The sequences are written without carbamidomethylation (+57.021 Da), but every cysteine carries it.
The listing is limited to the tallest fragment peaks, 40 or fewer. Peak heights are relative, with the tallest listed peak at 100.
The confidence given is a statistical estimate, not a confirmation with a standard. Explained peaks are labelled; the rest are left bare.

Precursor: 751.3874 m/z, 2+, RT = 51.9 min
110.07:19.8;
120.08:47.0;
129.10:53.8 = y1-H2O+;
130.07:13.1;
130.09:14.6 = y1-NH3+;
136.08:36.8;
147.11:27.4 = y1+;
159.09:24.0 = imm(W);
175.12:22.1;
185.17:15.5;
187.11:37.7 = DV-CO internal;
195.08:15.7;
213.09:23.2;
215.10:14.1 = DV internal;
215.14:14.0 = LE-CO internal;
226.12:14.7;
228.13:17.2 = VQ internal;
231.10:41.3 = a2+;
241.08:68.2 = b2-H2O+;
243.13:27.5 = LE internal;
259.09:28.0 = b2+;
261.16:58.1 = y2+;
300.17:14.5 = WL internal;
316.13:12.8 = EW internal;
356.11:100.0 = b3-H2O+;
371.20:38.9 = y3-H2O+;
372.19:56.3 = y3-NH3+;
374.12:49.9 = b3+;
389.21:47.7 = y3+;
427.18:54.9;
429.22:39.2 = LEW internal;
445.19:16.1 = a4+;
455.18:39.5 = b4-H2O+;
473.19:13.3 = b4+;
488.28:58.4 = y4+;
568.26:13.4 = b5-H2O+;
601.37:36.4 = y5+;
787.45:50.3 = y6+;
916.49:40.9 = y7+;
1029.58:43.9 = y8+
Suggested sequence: EEDVLEWLVQNK
ID confidence: 99%
Chemical formula: C67H104N16O23
Error: +9.5 ppm
Explained intensity: 81%
Backbone bonds with an ion: 10 of 11
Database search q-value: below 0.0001
Stretches of unproven order: none

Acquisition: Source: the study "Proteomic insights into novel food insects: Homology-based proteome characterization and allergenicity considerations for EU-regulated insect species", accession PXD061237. Conditions of this sample: material: dried whole insect powder. Proteolysis: trypsin. Acquisition instrument: Q Exactive HF.